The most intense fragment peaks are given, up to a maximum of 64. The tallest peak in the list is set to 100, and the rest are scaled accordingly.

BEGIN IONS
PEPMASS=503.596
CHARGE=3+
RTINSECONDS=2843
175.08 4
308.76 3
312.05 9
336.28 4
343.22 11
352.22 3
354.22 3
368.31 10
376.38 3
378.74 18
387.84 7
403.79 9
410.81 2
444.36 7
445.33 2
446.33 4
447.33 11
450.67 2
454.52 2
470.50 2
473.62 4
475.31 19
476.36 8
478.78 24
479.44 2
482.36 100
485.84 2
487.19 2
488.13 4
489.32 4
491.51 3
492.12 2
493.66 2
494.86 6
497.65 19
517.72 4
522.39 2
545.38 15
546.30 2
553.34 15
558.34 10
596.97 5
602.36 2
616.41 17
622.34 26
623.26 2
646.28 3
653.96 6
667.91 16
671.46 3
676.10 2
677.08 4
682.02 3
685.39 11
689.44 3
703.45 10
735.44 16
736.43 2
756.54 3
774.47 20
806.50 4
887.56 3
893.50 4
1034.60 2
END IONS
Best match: [+229.1629]-DTVASALM[+15.9949]YHR (99%)
Mods: a TMT 6/10/11-plex tag on the N-terminus and oxidation on M8 | Theoretical neutral mass: 1507.7656 Da | Bonds covered: 8 of 10 | Species: Homo sapiens | Order not shown by the fragments: D1-T2, Y9-H10
Ions assigned: y1+ 175.08; y2+ or y4++ 312.05; b5-H2O++ 343.22; b5++ 352.22; y5++ 368.31; b6-H2O++ 378.74; b6++ 387.84; y6++ 403.79; b7++ 444.36; b2+ 446.33; y7++ 447.33; y3+ 475.31; y3+ 13C 476.36; y8++ 482.36; parent-H2O+++ 497.65; b3+ 545.38; b3+ 13C 546.30; b4+ 616.41; y4+ 622.34; y4+ 13C 623.26; b10++ 667.91; b5-H2O+ 685.39; b5+ 703.45; y5+ 735.44; y5+ 13C 736.43; b6+ 774.47; y6+ 806.50; b7+ 887.56; y7+ 893.50; b8+ 1034.60

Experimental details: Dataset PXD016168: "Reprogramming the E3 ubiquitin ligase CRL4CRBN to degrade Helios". Sample organism: Homo sapiens. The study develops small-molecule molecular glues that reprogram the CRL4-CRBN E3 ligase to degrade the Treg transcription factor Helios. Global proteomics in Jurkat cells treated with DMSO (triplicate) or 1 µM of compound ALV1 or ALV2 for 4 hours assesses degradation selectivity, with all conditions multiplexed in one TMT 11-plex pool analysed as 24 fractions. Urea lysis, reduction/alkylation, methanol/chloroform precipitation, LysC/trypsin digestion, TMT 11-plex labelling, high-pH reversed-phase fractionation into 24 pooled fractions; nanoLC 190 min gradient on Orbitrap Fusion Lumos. The sample: run type: fraction series; strain: Jurkat; material: cells; health: T-cell acute lymphoblastic leukemia cell line; time: 4 hours; tmt channels: vehicle (DMSO) x3, ALV1 1 µM, ALV2 1 µM; fraction: 19. For digestion, trypsin was used. Recorded with CID fragmentation (instrument: Orbitrap Fusion Lumos). Fragment tolerance: 0.5 m/z.